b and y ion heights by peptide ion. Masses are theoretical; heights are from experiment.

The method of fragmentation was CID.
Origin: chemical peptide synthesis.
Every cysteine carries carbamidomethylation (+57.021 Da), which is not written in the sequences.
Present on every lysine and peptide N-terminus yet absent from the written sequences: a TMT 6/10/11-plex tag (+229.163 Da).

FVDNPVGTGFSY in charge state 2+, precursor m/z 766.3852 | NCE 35
pic 269.113 / 0.11 "y2"
pic 377.239 / 0.06 "b1"
pic 416.182 / 0.04 "y3"
pic 473.203 / 0.21 "y4"
pic 476.307 / 0.06 "b2"
pic 574.251 / 0.11 "y5"
pic 591.334 / 0.06 "b3"
pic 631.272 / 0.77 "y6"
pic 705.377 / 0.26 "b4"
pic 730.341 / 0.09 "y7"
pic 802.430 / 0.02 "b5"
pic 827.393 / 0.23 "y8"
pic 901.498 / 1.00 "b6"
pic 941.436 / 0.04 "y9"
pic 958.520 / 0.19 "b7"
pic 1056.463 / 0.04 "y10"
pic 1059.567 / 0.60 "b8"
pic 1116.589 / 0.15 "b9"
pic 1155.532 / 0.02 "y11"
pic 1263.657 / 0.17 "b10"

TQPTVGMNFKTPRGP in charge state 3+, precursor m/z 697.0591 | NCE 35
pic 329.193 / 0.03 "y3"
pic 331.218 / 0.11 "b1"
pic 426.246 / 0.11 "y4"
pic 442.779 / 0.04 "y6++"
pic 459.276 / 0.31 "b2"
pic 516.314 / 0.07 "y7++"
pic 527.294 / 0.11 "y5"
pic 556.329 / 0.06 "b3"
pic 573.335 / 0.10 "y8++"
pic 638.855 / 0.19 "y9++"
pic 657.377 / 0.20 "b4"
pic 667.366 / 0.24 "y10++"
pic 716.900 / 0.09 "y11++"
pic 756.445 / 0.09 "b5"
pic 767.424 / 0.11 "y12++"
pic 781.942 / 0.34 "b10++"
pic 813.467 / 0.13 "b6"
pic 815.950 / 1.00 "y13++"
pic 832.466 / 0.40 "b11++"
pic 879.980 / 0.20 "y14++"
pic 880.992 / 0.11 "b12++"
pic 884.552 / 0.10 "y6"
pic 944.507 / 0.13 "b7"
pic 959.043 / 0.23 "b13++"
pic 987.553 / 0.07 "b14++"
pic 1031.620 / 0.06 "y7"
pic 1058.550 / 0.06 "b8"
pic 1145.663 / 0.17 "y8"
pic 1205.619 / 0.03 "b9"
pic 1333.725 / 0.06 "y10"
pic 1630.894 / 0.01 "y13"

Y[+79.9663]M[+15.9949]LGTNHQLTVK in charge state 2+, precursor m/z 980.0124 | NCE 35
pic 376.276 / 1.00 "y1"
pic 473.200 / 0.13 "b1"
pic 475.344 / 0.36 "y2"
pic 477.800 / 0.03 "y6++"
pic 576.392 / 0.51 "y3"
pic 585.346 / 0.01 "y8++"
pic 620.235 / 0.13 "b2"
pic 635.778 / 0.02 "b8++"
pic 670.398 / 0.04 "y10++"
pic 689.476 / 0.42 "y4"
pic 692.320 / 0.02 "b9++"
pic 733.319 / 0.27 "b3"
pic 742.844 / 0.03 "b10++"
pic 743.916 / 0.11 "y11++"
pic 790.341 / 0.11 "b4"
pic 792.378 / 0.07 "b11++"
pic 817.534 / 0.34 "y5"
pic 891.388 / 0.47 "b5"
pic 954.593 / 0.50 "y6"
pic 1005.431 / 0.20 "b6"
pic 1068.636 / 0.22 "y7"
pic 1142.490 / 0.22 "b7"
pic 1169.684 / 0.11 "y8"
pic 1226.705 / 0.24 "y9"
pic 1270.549 / 0.19 "b8"
pic 1339.790 / 0.10 "y10"
pic 1383.633 / 0.19 "b9"
pic 1484.681 / 0.06 "b10"
pic 1486.825 / 0.14 "y11"
pic 1583.749 / 0.15 "b11"